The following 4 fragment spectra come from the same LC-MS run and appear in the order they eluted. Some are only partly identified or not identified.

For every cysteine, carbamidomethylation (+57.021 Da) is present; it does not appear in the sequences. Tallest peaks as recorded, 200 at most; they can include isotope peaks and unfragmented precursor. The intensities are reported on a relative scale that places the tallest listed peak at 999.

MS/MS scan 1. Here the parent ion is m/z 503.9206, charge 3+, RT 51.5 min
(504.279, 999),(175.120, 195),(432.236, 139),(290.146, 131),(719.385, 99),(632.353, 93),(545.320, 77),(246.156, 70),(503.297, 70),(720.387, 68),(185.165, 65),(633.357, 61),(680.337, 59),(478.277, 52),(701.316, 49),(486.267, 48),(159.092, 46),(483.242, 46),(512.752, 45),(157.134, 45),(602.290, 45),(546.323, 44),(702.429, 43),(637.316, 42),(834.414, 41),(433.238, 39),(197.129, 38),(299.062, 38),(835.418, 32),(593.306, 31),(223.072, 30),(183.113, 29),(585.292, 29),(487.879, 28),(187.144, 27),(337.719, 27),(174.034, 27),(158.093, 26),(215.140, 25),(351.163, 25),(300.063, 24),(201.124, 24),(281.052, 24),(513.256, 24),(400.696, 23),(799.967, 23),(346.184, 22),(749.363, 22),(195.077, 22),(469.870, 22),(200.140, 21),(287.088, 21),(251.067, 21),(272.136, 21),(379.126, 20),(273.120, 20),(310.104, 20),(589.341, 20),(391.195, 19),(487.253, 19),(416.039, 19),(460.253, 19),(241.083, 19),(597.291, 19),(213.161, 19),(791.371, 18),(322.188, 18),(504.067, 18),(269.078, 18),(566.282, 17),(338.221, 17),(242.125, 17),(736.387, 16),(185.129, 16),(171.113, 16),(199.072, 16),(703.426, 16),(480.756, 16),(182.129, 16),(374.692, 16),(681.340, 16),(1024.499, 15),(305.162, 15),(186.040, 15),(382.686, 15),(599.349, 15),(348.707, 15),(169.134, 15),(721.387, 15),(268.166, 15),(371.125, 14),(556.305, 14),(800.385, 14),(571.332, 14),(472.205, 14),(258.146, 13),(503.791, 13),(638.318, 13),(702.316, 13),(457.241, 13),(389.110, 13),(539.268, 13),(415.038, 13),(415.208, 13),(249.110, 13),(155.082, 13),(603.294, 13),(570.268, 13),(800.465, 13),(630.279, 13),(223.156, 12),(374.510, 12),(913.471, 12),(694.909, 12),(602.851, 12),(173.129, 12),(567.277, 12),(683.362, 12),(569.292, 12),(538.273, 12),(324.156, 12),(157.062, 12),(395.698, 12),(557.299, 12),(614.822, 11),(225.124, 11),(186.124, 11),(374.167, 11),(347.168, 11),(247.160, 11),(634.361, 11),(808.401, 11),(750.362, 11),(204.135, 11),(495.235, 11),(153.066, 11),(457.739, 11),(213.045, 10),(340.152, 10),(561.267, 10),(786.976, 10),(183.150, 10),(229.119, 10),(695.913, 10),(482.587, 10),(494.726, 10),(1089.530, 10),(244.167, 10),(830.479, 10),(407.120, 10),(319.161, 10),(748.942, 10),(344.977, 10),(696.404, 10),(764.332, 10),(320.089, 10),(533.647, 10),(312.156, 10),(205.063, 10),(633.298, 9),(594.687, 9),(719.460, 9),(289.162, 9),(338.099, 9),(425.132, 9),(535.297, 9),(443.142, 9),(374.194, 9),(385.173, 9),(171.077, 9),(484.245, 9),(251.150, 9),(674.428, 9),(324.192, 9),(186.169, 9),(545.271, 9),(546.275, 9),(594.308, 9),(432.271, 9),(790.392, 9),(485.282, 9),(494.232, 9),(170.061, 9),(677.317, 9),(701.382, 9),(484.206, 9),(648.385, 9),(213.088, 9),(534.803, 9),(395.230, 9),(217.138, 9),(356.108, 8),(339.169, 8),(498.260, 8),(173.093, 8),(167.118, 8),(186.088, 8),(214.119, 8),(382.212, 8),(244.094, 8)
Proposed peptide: KELDE[Dehydrated]LVAM[Oxidation]HGNR (fairly confident)
Modifications: dehydration on E5 and oxidation on M9; Monoisotopic mass: 1508.7406 Da; Source protein: NADH-cytochrome b5 reductase (CHLRE_03g145547v5, A0A2K3DVA5); Protein's organism: Chlamydomonas reinhardtii; Observed mass: 1508.740 Da; Residues whose order the peaks leave open: K1-E2
Interpreted peaks:
175.120	y1
290.146	b5-H2O++
701.316	y6
483.242	y4
512.752	y9++
637.316	y6-CH4SO
158.093	y1-NH3
351.163	y6++
513.256	y9++ isotope
400.696	y7++
346.184	y3
272.136	y2-NH3
597.291	b5
566.282	y5-CH4SO
242.125	y4++
736.387	y7-CH4SO
480.756	y9-CH4SO++
1024.499	y9
800.385	y7
258.146	b2
638.318	y6-CH4SO isotope
702.316	y6 isotope
457.241	y8++
570.268	y10++
630.279	y5
913.471	y8
569.292	a5
538.273	y10-CH4SO++
457.739	y8++ isotope
340.152	internal LDE[Dehydrated]
561.267	y10-H2O++
482.587	p-CH4SO+++
319.161	y6-CH4SO++
289.162	y2
484.245	y4 isotope
324.192	internal E[Dehydrated]LV
395.230	internal E[Dehydrated]LVA

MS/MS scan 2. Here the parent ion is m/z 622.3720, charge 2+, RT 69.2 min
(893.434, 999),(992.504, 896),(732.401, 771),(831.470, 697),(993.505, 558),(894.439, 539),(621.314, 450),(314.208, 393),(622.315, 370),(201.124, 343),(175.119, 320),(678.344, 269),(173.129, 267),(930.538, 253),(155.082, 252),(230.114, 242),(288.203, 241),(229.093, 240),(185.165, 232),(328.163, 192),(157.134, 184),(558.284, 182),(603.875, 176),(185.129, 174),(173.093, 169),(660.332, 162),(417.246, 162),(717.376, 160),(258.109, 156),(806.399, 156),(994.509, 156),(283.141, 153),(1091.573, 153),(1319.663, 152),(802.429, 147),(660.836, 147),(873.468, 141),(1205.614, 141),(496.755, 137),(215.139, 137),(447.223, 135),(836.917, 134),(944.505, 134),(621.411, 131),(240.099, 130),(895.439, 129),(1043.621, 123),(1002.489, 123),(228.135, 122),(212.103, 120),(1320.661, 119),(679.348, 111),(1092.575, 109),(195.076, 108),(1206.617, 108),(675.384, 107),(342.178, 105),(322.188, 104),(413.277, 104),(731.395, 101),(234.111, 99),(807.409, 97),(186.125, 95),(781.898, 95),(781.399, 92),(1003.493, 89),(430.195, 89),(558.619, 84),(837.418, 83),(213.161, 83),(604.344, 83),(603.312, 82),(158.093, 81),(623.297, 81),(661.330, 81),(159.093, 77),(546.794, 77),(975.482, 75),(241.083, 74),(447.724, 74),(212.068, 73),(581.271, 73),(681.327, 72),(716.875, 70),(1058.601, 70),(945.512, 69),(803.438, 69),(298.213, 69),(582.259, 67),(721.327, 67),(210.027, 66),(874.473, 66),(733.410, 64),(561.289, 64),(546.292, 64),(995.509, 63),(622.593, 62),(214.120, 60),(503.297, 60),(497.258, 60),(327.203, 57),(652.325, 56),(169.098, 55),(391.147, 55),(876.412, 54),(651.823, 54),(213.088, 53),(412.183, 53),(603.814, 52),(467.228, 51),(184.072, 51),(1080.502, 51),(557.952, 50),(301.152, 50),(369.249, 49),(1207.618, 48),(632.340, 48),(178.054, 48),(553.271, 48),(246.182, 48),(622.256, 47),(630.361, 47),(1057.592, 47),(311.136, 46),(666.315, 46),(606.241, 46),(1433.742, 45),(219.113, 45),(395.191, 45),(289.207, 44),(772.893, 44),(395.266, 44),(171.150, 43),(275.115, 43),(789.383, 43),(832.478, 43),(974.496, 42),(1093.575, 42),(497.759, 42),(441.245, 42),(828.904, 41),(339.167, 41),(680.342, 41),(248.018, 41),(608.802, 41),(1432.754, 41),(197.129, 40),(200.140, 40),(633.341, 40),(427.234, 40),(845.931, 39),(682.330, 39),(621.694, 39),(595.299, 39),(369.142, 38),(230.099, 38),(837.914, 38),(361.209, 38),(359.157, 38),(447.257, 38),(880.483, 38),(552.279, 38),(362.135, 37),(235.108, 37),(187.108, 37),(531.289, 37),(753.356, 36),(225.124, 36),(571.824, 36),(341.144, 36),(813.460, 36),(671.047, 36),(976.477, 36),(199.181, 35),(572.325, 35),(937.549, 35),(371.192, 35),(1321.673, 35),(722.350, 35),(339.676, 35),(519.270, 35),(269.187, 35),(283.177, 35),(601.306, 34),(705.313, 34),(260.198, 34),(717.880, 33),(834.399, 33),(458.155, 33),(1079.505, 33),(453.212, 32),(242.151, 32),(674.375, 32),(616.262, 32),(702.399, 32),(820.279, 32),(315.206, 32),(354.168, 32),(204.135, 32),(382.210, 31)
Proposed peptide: SILVVGATGTLGR (confident)
Modifications: none; Monoisotopic mass: 1242.7296 Da; Source protein: NmrA-like domain-containing protein (CHLRE_02g142146v5, A8JDK2); Protein's organism: Chlamydomonas reinhardtii; Observed mass: 1242.729 Da; Residues whose order the peaks leave open: S1-I2, G9-G12
Interpreted peaks:
732.401	y8
831.470	y9
314.208	b3
201.124	b2
175.119	y1
173.129	a2
930.538	y10
230.114	internal GAT
1043.621	y11
228.135	internal VGA
212.103	internal GAT-H2O
675.384	y7
413.277	b4
604.344	y6
158.093	y1-NH3
733.410	y8 isotope
503.297	y5
327.203	internal VVGA
369.249	internal LVVG
395.266	b4-H2O
832.478	y9 isotope
813.460	y9-H2O

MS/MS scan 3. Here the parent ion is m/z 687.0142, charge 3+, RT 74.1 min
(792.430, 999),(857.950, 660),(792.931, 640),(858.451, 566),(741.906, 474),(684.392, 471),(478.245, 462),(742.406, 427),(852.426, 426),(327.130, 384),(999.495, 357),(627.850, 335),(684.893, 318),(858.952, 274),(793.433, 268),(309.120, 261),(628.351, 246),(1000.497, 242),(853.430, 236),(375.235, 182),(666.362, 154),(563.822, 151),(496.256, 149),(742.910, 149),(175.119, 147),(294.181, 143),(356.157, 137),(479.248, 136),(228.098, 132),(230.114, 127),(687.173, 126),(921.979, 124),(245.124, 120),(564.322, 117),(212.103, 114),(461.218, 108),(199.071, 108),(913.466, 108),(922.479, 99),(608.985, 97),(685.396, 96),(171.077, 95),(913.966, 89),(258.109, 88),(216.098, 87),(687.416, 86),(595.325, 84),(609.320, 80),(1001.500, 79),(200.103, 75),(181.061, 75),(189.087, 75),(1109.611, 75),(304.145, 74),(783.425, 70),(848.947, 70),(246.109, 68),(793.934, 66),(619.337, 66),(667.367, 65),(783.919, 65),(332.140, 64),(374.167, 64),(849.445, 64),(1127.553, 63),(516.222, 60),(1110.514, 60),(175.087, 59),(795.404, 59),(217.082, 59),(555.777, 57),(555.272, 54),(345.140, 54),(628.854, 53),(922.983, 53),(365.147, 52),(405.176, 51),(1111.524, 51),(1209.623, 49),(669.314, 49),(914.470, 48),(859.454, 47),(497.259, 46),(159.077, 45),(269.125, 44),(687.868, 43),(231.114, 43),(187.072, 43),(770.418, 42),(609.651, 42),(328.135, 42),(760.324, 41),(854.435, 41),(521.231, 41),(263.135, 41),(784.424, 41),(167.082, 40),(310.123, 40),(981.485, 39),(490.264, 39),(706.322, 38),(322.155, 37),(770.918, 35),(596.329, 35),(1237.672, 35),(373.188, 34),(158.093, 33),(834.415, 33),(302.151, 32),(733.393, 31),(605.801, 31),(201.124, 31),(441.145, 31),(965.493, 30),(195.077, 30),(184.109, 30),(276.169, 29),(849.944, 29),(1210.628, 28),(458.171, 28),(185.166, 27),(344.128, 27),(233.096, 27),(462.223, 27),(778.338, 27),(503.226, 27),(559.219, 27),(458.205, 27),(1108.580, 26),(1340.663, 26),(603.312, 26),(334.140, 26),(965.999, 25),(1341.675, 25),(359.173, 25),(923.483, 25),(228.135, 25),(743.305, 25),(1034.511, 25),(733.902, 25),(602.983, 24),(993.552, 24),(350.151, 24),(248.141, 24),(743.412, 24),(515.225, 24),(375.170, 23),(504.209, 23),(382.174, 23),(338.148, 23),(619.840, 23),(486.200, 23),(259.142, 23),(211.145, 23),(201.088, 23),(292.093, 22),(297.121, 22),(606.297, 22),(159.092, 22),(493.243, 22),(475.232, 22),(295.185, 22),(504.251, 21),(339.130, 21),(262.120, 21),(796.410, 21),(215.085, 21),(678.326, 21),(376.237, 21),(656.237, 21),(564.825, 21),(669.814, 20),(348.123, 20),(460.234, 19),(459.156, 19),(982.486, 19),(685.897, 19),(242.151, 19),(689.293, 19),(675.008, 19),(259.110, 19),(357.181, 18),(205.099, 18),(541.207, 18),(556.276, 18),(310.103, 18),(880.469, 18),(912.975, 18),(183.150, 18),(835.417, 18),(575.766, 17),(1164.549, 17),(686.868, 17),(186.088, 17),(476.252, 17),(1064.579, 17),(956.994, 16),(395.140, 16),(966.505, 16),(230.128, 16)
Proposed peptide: ESQMTDIQKQIRE[Dehydrated]DVTR (leaning)
Observed mass: 2058.021 Da
Interpreted peaks:
792.430	y13++
857.950	y14++
792.931	y13++ isotope
858.451	y14++ isotope
741.906	y12++
684.392	y11++
742.406	y12++ isotope
327.130	b3-H2O
627.850	y10++
684.893	y11++ isotope
858.952	y14++ 2nd isotope
793.433	y13++ 2nd isotope
628.351	y10++ isotope
375.235	y3
563.822	y9++
742.910	y12++ 2nd isotope
175.119	y1
921.979	y15++
564.322	y9++ isotope
199.071	b2-H2O
913.466	y15-NH3++
922.479	y15++ isotope
685.396	y11++ 2nd isotope
913.966	y15-NH3++ isotope
216.098	internal SQ
189.087	a2
1109.611	y9-NH3
783.425	y13-H2O++
848.947	y14-H2O++
793.934	y13++ 3rd isotope
619.337	y10-NH3++
849.445	y14-H2O++ isotope
217.082	b2
345.140	b3
628.854	y10++ 2nd isotope
922.983	y15++ 2nd isotope
914.470	y15-NH3++ 2nd isotope
859.454	y14++ 3rd isotope
328.135	b3-H2O isotope
490.264	y4
1237.672	y10-NH3
158.093	y1-NH3
733.393	y12-NH3++
201.124	internal VT
965.493	y16++
276.169	y2
849.944	y14-H2O++ 2nd isotope
458.171	b4-H2O
233.096	internal MT
559.219	b5-H2O
965.999	y16++ isotope
923.483	y15++ 3rd isotope
743.412	y12++ 3rd isotope
619.840	y10-NH3++ isotope
259.142	y2-NH3
215.085	internal MT-H2O
376.237	y3 isotope
564.825	y9++ 2nd isotope
348.123	internal MTD
459.156	b4-NH3
685.897	y11++ 3rd isotope
242.151	internal IQ
205.099	internal MT-CO
912.975	y15-H2O++
966.505	y16++ 2nd isotope

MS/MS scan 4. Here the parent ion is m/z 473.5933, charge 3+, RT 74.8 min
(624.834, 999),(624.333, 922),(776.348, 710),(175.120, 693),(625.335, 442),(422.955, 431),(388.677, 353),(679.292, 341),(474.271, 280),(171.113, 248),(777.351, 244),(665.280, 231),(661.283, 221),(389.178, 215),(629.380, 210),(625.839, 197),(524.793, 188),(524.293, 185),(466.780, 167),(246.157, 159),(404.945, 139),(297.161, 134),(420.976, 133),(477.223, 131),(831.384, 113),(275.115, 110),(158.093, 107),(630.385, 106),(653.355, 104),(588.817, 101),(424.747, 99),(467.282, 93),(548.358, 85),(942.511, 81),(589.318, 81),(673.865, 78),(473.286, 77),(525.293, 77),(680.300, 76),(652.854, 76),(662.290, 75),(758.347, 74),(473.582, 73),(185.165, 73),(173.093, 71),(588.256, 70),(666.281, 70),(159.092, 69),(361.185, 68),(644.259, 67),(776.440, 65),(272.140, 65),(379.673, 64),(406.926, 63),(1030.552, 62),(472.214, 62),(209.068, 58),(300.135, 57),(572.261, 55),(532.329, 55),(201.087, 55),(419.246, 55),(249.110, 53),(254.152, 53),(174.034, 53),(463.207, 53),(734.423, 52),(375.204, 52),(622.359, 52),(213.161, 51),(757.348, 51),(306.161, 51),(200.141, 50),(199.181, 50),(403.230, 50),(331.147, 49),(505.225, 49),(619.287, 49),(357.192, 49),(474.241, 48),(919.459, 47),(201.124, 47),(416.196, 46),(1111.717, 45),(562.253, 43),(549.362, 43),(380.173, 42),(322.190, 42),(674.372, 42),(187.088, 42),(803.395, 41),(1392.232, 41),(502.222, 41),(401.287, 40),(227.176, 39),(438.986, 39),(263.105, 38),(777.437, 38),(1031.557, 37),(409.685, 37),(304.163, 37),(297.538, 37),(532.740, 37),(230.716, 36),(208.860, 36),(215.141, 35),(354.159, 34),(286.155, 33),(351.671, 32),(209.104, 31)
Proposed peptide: AVAEDRFPLLMR picked at isotope +1 (confident)
Modifications: none; Monoisotopic mass: 1416.7548 Da; Source protein: Aldehyde dehydrogenase domain-containing protein (CHLRE_01g033350v5, A0A2K3E6W5); Protein's organism: Chlamydomonas reinhardtii; Observed mass: 1417.758 Da (M+1 peak); Residues whose order the peaks leave open: none
Interpreted peaks:
624.834	y10++ isotope
624.333	y10++
175.120	y1
625.335	y10++ 2nd isotope
171.113	b2
629.380	y5
625.839	y10++ 3rd isotope
524.793	y8++ isotope
524.293	y8++
466.780	y7++
158.093	y1-NH3
630.385	y5 isotope
588.817	y9++
467.282	y7++ isotope
589.318	y9++ isotope
673.865	y11++
525.293	y8++ 2nd isotope
776.440	y6
1030.552	y8-NH3
472.214	internal AEDR
532.329	y4
419.246	y3
306.161	y2
674.372	y11++ isotope
777.437	y6 isotope
1031.557	y8-NH3 isotope

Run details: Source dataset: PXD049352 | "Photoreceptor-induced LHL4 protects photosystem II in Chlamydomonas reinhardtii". The sample was taken from Chlamydomonas reinhardtii. Mildly lysed cells crosslinked with DMTMM, thylakoids purified and separated by BN-PAGE; LHL4 bands excised, re-crosslinked, in-gel digested; 180 min LC gradient, Orbitrap Exploris 480, stepped HCD, charge 3-8. Proteolysis: trypsin. Instrument | Orbitrap Exploris 480.